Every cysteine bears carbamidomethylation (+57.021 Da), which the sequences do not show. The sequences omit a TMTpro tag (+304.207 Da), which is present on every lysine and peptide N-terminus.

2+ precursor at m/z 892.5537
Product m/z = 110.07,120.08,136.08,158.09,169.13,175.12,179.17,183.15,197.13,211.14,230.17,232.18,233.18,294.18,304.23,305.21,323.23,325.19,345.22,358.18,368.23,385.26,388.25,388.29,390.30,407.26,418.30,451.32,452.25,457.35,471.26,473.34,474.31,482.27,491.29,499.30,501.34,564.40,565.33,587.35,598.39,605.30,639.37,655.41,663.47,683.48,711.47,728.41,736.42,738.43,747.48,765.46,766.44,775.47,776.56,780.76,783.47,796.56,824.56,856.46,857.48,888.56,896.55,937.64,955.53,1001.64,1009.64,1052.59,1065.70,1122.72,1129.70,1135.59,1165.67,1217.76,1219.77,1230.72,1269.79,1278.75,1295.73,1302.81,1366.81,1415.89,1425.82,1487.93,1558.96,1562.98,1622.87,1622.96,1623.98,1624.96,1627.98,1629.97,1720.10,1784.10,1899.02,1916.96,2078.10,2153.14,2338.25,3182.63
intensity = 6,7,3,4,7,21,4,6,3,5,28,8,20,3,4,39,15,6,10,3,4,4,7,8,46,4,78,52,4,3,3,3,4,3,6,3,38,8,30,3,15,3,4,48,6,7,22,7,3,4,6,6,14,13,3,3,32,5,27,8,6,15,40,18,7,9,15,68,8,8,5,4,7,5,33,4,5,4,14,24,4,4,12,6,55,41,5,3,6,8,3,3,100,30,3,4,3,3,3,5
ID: IM(ox)PLIIQGFK
Confidence: almost certain, 99%
Modified residues: oxidation on M2
Chemical formula: C72[13C]14H144N14[15N]4O19S
Monoisotopic mass: 1783.0927 Da
Mass error: +0.1 ppm
Cleavages seen: 9 of 9
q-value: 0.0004
Order taken from the database: none
Assignments: y1 (451.32), y2 (598.39), y3 (655.41), y4 (783.47), y5 (896.55), y6 (1009.64), y7 (1122.72), y8 (1219.77), y9 (1366.81), b1 (418.30), b2 (565.33), b4 (775.47), b5 (888.56), b6 (1001.64), b7 (1129.70), y4-H2O (765.46), y4-NH3 (766.44), y9-CH4SO (1302.81), b2-CH4SO (501.34), b4-CH4SO (711.47), b5-CH4SO (824.56), b6-CH4SO (937.64), b7-CH4SO (1065.70), b9-CH4SO (1269.79), a1 (390.30), a4 (747.48), prec (1784.10), int. M(ox)PL (358.18), int. M(ox)PLI (471.26), immonium F (120.08), tag ion (305.21)

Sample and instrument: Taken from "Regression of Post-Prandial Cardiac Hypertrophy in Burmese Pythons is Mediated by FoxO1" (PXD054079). The specimen is from Python bivittatus. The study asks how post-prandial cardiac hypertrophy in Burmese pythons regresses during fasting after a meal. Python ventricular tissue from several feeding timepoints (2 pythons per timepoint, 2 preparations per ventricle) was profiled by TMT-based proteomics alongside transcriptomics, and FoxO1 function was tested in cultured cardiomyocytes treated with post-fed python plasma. The sample: material: heart ventricle tissue; mixed: pooled feeding timepoints (TMT multiplex). Proteolytic enzyme: trypsin. Measured on Q Exactive HF-X. Charge deconvolution was applied to those fragments whose charge was readable.